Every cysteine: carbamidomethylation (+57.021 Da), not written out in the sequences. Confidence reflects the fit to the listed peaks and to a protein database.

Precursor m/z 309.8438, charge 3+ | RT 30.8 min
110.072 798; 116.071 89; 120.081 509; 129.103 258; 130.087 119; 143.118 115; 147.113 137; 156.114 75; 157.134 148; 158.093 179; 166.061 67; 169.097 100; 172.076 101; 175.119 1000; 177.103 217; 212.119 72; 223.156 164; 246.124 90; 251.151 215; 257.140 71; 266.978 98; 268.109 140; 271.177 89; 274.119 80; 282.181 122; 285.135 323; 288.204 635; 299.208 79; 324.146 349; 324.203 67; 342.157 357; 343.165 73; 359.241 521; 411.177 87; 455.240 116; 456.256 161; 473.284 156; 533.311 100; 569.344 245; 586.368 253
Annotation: {"110.072": "Imm-H", "120.081": "Imm-F", "158.093": "y1-17", "175.119": "y1", "177.103": "a2", "223.156": "HL-28 internal", "251.151": "HL internal", "257.140": "FH-28 internal", "271.177": "y2-17", "285.135": "FH internal", "288.204": "y2", "324.146": "b3-18", "342.157": "b3", "359.241": "y3", "455.240": "b4", "456.256": "y4-17", "473.284": "y4", "569.344": "y5-17", "586.368": "y5"}
Suggested sequence: GFHLNAIR
ID confidence: near certain
Modified residues: none | Chemical formula: C42H66N14O10 | Monoisotopic mass: 926.5086 Da | Precursor mass error: +1.0 ppm | Intensity explained: 74% | Bonds covered: 5 of 7 | Measured neutral mass: 926.510 Da | Order not fixed by the main ion series: G1-H3

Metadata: In terms of species, the sample is from Homo sapiens. Fragmentation | HCD.